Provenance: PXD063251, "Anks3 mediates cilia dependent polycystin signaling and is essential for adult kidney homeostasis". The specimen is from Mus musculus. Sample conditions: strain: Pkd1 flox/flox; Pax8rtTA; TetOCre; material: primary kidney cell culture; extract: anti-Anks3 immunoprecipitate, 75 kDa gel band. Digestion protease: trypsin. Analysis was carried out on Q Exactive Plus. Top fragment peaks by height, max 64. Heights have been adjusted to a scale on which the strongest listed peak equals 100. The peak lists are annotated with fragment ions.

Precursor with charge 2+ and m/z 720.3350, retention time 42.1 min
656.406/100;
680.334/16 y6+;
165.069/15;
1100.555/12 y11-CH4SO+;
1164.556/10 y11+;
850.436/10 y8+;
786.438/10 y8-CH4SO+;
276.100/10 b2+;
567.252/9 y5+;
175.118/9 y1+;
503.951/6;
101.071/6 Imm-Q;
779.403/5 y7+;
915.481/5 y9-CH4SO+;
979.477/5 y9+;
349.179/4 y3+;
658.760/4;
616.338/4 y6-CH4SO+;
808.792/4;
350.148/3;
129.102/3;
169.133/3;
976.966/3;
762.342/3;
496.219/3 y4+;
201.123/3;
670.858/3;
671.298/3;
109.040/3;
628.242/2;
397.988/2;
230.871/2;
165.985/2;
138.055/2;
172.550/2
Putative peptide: M(ox)QGQEAVLAM(ox)SSR - 99%
PTMs: oxidation on M1 and oxidation on M10
Formula: C56H98N18O22S2
Monoisotopic mass: 1438.6544 Da
Cleavages seen: 9 of 12
From protein: Splicing factor 3B subunit 3 (Sf3b3, Q921M3)